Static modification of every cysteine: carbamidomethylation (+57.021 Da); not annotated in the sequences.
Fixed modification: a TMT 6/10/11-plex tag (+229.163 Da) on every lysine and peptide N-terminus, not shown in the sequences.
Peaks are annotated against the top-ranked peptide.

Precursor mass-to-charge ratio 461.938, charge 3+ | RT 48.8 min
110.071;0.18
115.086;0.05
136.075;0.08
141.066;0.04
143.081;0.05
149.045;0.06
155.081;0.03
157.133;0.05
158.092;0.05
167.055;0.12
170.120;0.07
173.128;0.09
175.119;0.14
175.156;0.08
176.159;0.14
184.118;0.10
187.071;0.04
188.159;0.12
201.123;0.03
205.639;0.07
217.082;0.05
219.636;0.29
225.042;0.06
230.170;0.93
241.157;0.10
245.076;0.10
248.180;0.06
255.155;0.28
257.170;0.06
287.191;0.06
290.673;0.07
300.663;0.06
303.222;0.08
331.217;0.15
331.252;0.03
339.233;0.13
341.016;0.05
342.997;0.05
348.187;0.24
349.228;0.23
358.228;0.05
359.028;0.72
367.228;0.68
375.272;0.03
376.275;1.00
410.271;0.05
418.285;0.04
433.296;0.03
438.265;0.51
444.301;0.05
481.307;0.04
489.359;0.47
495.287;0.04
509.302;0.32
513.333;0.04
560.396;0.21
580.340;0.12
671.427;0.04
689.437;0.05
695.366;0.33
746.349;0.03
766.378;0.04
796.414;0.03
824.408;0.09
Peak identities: 376.275 [y1], 489.359 [y2], 560.396 [y3], 689.437 [y4], 367.228 [b1], 184.118 [b1(2+)], 438.265 [b2], 219.636 [b2(2+)], 509.302 [b3], 255.155 [b3(2+)], 580.340 [b4], 290.673 [b4(2+)], 695.366 [b5], 348.187 [b5(2+)], 824.408 [b6], 671.427 [y4-H2O], 339.233 [a1], 410.271 [a2], 481.307 [a3], 796.414 [a6], 115.086 [int AA-CO], 143.081 [int AA], 187.071 [int AD], 217.082 [int DE-CO], 245.076 [int DE], 110.071 [Imm-H], 230.170 [cleaved tag]
Leading candidate: HAAADEALK (confident, 99%)
PTMs: only the fixed ones; Calculated monoisotopic mass: 1382.7924 Da; Share of listed intensity explained: 67%; Bonds covered: 8 of 8; Species: Homo sapiens; Measured neutral mass: 1382.792 Da

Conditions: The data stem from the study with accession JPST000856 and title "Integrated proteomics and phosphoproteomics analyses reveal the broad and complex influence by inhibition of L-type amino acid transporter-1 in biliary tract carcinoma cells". The specimen is from Homo sapiens. Sample conditions: strain: KKU-213; material: biliary tract cancer cells; extract: whole proteome. Digest: trypsin. These spectra were measured on Q Exactive.